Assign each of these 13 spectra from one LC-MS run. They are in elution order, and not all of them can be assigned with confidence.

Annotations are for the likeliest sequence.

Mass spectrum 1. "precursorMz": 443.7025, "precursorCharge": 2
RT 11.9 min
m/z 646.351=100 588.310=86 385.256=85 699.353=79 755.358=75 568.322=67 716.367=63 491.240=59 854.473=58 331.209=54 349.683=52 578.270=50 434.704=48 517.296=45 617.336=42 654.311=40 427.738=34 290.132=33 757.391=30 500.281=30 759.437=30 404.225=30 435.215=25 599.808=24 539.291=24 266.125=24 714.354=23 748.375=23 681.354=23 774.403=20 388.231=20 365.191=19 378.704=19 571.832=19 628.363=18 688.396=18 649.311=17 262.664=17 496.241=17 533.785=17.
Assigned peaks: 434.70 (precursor-H2O(2+)), 539.29 (y5), 654.31 (y6), 755.36 (y7)
Interpretation: MTDSFGTK, probability 0.90
Order taken from the database: S4-K8

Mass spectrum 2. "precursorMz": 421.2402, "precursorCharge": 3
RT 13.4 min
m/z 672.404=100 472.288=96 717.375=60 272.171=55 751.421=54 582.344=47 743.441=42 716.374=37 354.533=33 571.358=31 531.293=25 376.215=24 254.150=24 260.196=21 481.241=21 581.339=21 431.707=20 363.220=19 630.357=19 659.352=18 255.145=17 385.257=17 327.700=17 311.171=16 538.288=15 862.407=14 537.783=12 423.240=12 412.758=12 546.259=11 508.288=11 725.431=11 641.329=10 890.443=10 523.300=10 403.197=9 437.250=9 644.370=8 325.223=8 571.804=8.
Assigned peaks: 354.53 (y9(3+)), 376.22 (y6(2+)), 423.24 (y3-NH3), 531.29 (y9(2+)), 751.42 (y6)
Interpretation: SLPNVPVDHKR, probability 0.60

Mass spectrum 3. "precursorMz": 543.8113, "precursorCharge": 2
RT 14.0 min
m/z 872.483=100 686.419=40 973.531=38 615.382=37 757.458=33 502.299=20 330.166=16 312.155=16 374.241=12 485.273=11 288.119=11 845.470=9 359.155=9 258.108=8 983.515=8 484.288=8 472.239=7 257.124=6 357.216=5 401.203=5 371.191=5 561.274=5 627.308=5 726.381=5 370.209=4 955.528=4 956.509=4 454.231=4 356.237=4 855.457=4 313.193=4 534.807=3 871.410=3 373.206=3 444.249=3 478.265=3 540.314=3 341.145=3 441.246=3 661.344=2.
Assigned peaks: 257.12 (internal QQ), 258.11 (internal DAA), 288.12 (internal TDA), 312.16 (b3-H2O), 330.17 (b3), 357.22 (y3-NH3), 359.16 (internal TDAA), 370.21 (internal IQQ), 371.19 (internal DAAI), 373.21 (a4), 374.24 (y3), 401.20 (b4), 441.25 (internal AIQQ), 444.25 (a5), 454.23 (b5-H2O), 472.24 (b5), 478.27 (y9-H2O(2+)), 484.29 (y4-H2O), 485.27 (y4-NH3), 502.30 (y4), 534.81 (precursor-H2O(2+)), 615.38 (y5), 686.42 (y6), 757.46 (y7), 855.46 (y8-NH3), 872.48 (y8), 955.53 (y9-H2O), 956.51 (y9-NH3), 973.53 (y9)
Interpretation: LTDAAIQQVK, probability 0.99
Order taken from the database: Q8-K10

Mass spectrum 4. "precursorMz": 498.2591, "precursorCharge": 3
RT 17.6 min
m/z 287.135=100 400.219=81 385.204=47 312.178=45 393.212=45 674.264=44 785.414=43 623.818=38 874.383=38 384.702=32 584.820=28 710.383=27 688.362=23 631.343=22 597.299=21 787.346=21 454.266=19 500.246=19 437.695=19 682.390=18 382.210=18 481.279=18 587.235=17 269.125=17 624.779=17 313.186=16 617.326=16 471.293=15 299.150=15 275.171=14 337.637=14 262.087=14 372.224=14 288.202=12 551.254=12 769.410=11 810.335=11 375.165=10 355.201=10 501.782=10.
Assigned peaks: 288.20 (y2), 400.22 (y3-NH3), 501.78 (y8(2+)), 623.82 (y10(2+))
Interpretation: FVDESEQIKELR, probability 0.90
Source protein: FHA domain-containing protein (HNV28_18740, A0A7Y4IKP2); Taxon: Myxococcus xanthus; Order taken from the database: F1-V2, D3-E4, S5-E10, L11-R12
Likely also present: VRDEPIPAEELAR [z=3] - 500.25 (b4), 597.30 (b5), 617.33 (y5), 688.36 (y6), 710.38 (b6), 785.41 (y7)

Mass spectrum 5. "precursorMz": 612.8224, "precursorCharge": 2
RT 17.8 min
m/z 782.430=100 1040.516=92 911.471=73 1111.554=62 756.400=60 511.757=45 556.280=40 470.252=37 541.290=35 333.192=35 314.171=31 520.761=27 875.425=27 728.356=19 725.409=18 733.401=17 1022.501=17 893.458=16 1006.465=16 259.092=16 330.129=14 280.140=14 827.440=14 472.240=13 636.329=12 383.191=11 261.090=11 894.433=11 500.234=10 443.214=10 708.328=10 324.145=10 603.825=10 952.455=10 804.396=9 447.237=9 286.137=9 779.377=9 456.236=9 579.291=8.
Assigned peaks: 259.09 (internal EE), 280.14 (internal AAH), 314.17 (b3), 324.15 (internal HW), 330.13 (internal AEE), 333.19 (y2), 443.21 (b4), 447.24 (y8-H2O(2+)), 456.24 (y8(2+)), 470.25 (y3), 472.24 (a5), 500.23 (b5), 511.76 (y9-H2O(2+)), 520.76 (y9(2+)), 541.29 (y4), 556.28 (y10(2+)), 725.41 (y6), 782.43 (y7), 893.46 (y8-H2O), 911.47 (y8), 1022.50 (y9-H2O), 1040.52 (y9), 1111.55 (y10)
Interpretation: IAEEGIAAHWK, probability 0.99
Order taken from the database: I6-A7, W10-K11

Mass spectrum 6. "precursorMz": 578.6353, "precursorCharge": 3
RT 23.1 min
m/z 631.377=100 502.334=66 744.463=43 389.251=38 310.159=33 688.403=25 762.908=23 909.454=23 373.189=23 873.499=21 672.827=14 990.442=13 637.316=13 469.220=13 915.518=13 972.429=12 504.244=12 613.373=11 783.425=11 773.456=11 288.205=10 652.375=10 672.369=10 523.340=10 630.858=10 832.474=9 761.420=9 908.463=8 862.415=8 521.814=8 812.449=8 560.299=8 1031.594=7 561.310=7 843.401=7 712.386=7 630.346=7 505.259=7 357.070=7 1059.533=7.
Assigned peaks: 288.21 (y2), 389.25 (y3), 502.33 (y4), 613.37 (y5-H2O), 631.38 (y5), 744.46 (y6), 873.50 (y7), 972.43 (b10-H2O), 990.44 (b10), 1031.59 (y9)
Interpretation: LSSTQGEGTEIEITLR, probability 0.90
Order taken from the database: L1-E7, G8-T9, L15-R16

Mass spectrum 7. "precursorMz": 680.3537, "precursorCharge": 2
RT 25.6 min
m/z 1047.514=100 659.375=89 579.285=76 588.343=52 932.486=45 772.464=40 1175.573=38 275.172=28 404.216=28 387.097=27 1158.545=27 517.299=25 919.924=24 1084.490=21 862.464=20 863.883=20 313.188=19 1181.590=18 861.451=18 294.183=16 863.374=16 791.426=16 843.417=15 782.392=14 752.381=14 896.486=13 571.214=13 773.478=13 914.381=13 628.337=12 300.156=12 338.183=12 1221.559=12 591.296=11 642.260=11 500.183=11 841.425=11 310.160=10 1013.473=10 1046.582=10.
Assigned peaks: 275.17 (y3), 300.16 (internal LEG), 313.19 (b3), 404.22 (y4), 517.30 (y5), 571.21 (b5-NH3), 579.29 (y11-H2O(2+)), 588.34 (y6), 659.38 (y7), 772.46 (y8), 843.42 (b8), 932.49 (y9), 1047.51 (y10), 1158.55 (y11-NH3), 1175.57 (y11)
Interpretation: ALQDC[Carbamidomethyl]LAALEGAK, probability 0.99
Order taken from the database: A1-L2, G11-K13

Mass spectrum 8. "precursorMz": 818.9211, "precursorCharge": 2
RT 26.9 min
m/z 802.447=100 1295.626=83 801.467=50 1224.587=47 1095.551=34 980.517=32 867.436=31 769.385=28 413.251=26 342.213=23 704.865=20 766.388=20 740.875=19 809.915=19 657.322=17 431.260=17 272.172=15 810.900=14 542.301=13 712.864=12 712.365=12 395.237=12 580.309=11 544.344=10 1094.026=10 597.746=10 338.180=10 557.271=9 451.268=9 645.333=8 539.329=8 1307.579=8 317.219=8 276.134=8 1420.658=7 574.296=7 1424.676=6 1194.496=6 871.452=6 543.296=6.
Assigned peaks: 338.18 (y2), 342.21 (b4), 395.24 (b5-H2O), 413.25 (b5), 451.27 (y3), 580.31 (y4), 657.32 (b7), 712.37 (y11(2+)), 712.86 (y11(2+) iso1), 740.88 (y12(2+)), 766.39 (y5), 769.39 (y13(2+)), 809.92 (precursor-H2O(2+)), 867.44 (y6), 871.45 (b9), 980.52 (y7), 1095.55 (y8), 1224.59 (y9), 1295.63 (y10)
Interpretation: VGGKAEDLTWELYR, probability 0.99
Source protein: Phosphomethylpyrimidine synthase (thiC, Q1D4L3); Taxon: Myxococcus xanthus; Order taken from the database: Y13-R14

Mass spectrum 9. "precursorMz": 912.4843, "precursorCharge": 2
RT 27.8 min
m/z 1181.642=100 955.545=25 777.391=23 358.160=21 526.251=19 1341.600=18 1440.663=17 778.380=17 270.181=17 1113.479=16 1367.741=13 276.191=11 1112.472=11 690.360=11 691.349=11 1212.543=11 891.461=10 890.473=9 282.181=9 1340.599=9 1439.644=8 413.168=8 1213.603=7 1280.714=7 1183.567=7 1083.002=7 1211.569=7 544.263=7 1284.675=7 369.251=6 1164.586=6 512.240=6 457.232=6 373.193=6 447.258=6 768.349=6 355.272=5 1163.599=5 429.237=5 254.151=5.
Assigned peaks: 355.27 (y3-H2O), 358.16 (b3), 413.17 (internal EPGE), 429.24 (a4), 457.23 (b4), 526.25 (b5-H2O), 544.26 (b5), 955.55 (y9), 1181.64 (y11), 1280.71 (y12), 1367.74 (y13)
Interpretation: IEDVSVPEPGEGELLLK, probability 0.90
Source protein: NADP-dependent oxidoreductase (BHS09_15350, A0AAE6KSE3); Taxon: Myxococcus xanthus; Order taken from the database: I1-D3, P7-E8, P9-K17

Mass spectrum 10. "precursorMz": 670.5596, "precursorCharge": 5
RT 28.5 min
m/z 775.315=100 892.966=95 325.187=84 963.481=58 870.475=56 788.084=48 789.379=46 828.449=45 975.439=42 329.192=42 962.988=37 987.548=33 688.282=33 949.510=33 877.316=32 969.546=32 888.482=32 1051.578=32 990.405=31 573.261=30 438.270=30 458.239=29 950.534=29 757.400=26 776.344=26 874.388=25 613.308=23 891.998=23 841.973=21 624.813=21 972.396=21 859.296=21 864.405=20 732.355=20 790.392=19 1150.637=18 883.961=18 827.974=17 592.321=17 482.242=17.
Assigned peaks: 325.19 (internal PVQ), 329.19 (y3), 438.27 (internal PVQI), 458.24 (y4), 573.26 (y5), 688.28 (y6), 757.40 (b7-H2O), 775.32 (y7), 788.08 (y22(3+)), 870.48 (b8-H2O), 874.39 (y8), 888.48 (b8), 962.99 (y18(2+)), 969.55 (b9-H2O), 975.44 (y9), 987.55 (b9)
Interpretation: EGLFKAEIVPVQIPGKKPEDVVTVSDDEGPR, probability 0.90
Order taken from the database: E1-I8, P10-I13, P14-V22, G29-R31

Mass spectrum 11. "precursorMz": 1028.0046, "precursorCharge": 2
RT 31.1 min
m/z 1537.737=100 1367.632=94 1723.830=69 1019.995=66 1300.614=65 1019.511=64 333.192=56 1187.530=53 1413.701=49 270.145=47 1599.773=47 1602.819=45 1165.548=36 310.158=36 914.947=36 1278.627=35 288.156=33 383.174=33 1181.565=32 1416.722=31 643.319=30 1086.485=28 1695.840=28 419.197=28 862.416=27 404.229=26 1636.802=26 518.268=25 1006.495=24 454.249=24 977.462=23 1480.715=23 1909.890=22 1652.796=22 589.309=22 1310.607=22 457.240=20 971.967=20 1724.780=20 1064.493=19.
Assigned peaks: 270.15 (b3-H2O), 288.16 (b3), 419.20 (b4), 518.27 (b5), 1181.57 (y10), 1310.61 (y11), 1367.63 (y12), 1480.72 (y13), 1537.74 (y14), 1636.80 (y15)
Interpretation: TSVMVGLGETDAELEQTFK, probability 0.90
Source protein: Lipoyl synthase (lipA, Q1D4N0); Taxon: Myxococcus xanthus; Order taken from the database: T1-V3, T10-K19

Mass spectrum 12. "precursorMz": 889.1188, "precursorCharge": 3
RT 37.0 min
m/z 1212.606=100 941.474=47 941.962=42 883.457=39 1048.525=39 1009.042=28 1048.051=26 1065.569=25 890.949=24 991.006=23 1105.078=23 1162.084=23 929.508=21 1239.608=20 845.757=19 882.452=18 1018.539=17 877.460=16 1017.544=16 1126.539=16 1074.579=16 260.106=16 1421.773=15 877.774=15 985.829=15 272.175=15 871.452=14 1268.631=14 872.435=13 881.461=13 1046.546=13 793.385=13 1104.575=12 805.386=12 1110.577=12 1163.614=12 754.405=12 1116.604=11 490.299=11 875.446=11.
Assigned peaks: 882.45 (y7), 883.46 (precursor-NH3(3+)), 890.95 (y16(2+)), 941.47 (y17(2+)), 991.01 (y18(2+)), 1104.58 (y20(2+)), 1105.08 (y20(2+) iso1), 1162.08 (y21(2+)), 1212.61 (y22(2+)), 1239.61 (y10)
Interpretation: LQTDLNVTGAAVDKLEDNFTTLMR, probability 0.90
Source protein: Amidohydrolase-related domain-containing protein (BHS09_27875, A0AAE6KUQ1); Taxon: Myxococcus xanthus; Order taken from the database: L1-Q2, L5-N6, G9-K14, L15-D17, N18-R24

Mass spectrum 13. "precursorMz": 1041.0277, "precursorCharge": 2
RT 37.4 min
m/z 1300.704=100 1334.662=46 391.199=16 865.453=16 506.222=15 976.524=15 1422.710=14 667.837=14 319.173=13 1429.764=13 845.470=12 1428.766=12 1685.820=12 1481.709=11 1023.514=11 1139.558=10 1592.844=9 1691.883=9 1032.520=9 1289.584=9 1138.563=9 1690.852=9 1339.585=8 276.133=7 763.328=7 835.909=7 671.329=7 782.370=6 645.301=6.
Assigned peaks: 276.13 (internal FQ), 319.17 (y3), 391.20 (b3), 506.22 (b4), 763.33 (b6-H2O), 845.47 (y8), 976.52 (y9), 1032.52 (precursor-NH3(2+)), 1300.70 (y12), 1428.77 (y13), 1429.76 (y13 iso1), 1690.85 (y15)
Interpretation: NLYDFQPNIMSNLLVSGR, probability 0.90
Source protein: Immunity MXAN-0049 protein domain-containing protein (MXAN_0049, Q1DG91); Taxon: Myxococcus xanthus; Order taken from the database: N1-Y3, P7-I9, S11-V15, S16-R18

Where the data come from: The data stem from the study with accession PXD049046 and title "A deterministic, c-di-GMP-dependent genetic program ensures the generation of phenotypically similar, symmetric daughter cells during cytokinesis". Sample origin: Myxococcus xanthus. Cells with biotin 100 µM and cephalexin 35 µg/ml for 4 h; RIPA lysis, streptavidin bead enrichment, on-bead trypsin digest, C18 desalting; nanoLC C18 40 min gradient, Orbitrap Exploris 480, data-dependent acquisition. Recorded for this sample: material: cells; treatment: biotin 100 µM and cephalexin 35 µg/ml; time: 4 h; medium: 1% CTT liquid medium; extract: streptavidin enrichment of biotinylated proteins, on-bead tryptic digest. The proteins had been digested by trypsin. Acquisition: HCD on Orbitrap Exploris 480.